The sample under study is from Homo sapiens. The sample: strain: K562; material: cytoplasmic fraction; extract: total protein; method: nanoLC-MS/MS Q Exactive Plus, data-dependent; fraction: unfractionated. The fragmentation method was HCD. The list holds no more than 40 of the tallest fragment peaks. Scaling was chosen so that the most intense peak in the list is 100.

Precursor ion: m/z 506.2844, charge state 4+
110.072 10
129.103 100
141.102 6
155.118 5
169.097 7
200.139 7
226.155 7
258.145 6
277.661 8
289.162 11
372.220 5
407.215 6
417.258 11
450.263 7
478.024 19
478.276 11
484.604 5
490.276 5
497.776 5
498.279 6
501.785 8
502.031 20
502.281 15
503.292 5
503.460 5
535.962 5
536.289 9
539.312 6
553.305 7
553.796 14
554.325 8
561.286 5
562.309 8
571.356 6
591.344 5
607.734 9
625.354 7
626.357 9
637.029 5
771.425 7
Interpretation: (+42.01)-AHRPGPLKQQNKAHKGGR 99%
PTMs: acetylation on the N-terminus | Formula: C86H144N34O23 | Theoretical neutral mass: 2021.1144 Da | Bond coverage: 11 of 17 | Protein: Pre-rRNA-processing protein TSR1 homolog (TSR1, Q2NL82) | Precursor neutral mass: 2021.108 Da
Fragment matches: 110.072 -> imm. H, 200.139 -> int. KA, 277.661 -> y5^2, 289.162 -> y3, 407.215 -> b3, 417.258 -> y4, 450.263 -> b8^2, 478.024 -> y17^4, 478.276 -> y17^4 M+1, 490.276 -> b13^3, 498.279 -> y9^2, 501.785 -> prec-H2O^4, 502.031 -> prec-NH3^4, 502.281 -> prec-NH3^4 M+1, 535.962 -> b14^3, 539.312 -> y15^3, 553.796 -> y10-NH3^2, 561.286 -> b5, 562.309 -> y10^2, 591.344 -> y16^3, 625.354 -> y6, 626.357 -> y11^2, 637.029 -> y17^3, 771.425 -> b7